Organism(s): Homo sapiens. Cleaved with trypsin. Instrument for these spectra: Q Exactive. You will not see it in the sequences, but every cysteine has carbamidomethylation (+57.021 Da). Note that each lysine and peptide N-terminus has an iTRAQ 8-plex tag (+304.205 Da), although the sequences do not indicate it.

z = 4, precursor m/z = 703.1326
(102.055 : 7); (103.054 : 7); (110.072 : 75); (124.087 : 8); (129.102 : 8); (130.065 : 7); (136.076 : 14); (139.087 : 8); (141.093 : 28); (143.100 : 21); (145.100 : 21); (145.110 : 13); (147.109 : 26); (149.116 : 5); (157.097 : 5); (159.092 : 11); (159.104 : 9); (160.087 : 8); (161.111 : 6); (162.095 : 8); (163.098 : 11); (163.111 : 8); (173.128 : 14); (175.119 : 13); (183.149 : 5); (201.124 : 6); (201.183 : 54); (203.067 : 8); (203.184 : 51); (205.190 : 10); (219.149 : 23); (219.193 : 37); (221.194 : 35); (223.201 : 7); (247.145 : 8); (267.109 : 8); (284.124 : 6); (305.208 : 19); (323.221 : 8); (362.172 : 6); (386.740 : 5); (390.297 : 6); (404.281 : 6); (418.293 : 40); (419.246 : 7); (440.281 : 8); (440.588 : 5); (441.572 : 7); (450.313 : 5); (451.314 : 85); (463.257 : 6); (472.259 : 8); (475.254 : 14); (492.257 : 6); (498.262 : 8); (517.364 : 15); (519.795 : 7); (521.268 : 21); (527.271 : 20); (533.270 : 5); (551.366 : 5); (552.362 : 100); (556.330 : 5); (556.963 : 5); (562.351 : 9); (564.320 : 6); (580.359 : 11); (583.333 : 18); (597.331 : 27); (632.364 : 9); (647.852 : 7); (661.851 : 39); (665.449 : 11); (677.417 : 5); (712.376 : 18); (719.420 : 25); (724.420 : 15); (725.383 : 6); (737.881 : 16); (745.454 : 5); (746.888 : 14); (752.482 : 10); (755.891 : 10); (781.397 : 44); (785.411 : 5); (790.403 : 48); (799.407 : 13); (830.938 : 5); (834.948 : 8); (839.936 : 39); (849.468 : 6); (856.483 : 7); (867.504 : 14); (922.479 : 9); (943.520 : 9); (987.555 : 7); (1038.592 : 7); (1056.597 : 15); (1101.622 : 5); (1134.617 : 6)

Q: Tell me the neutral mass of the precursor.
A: Taking the proton mass 1.00728 off the m/z and then multiplying by 4 gives 2808.501 Da.

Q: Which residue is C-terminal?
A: K (lysine).

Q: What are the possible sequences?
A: LVSN[Deamidated]HSLHETSSVFVDSLTK
Estimated confidence: very high, 98%

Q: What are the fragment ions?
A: 102.055 [imm E], 110.072 [imm H], 173.128 [internal SL-CO], 201.124 [internal SL], 203.067 [internal SN[Deamidated]], 219.149 [internal VF-CO], 247.145 [internal VF], 267.109 [internal HE], 362.172 [internal FVD], 390.297 [a1], 418.293 [b1], 441.572 [b9^3], 451.314 [y1], 463.257 [b6-H2O^2], 472.259 [b6^2], 475.254 [b10^3], 517.364 [b2], 519.795 [b7-H2O^2], 533.270 [b12^3], 552.362 [y2], 597.331 [b8^2], 661.851 [b9^2], 665.449 [y3], 712.376 [b10^2], 719.420 [b4], 746.888 [b11-H2O^2], 752.482 [y4], 755.891 [b11^2], 790.403 [b12-H2O^2], 799.407 [b12^2], 839.936 [b13-H2O^2], 856.483 [b5], 867.504 [y5], 922.479 [b14^2], 943.520 [b6], 1038.592 [b7-H2O], 1056.597 [b7]

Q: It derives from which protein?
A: Filamin-A (FLNA, P21333), residues 2521 to 2540.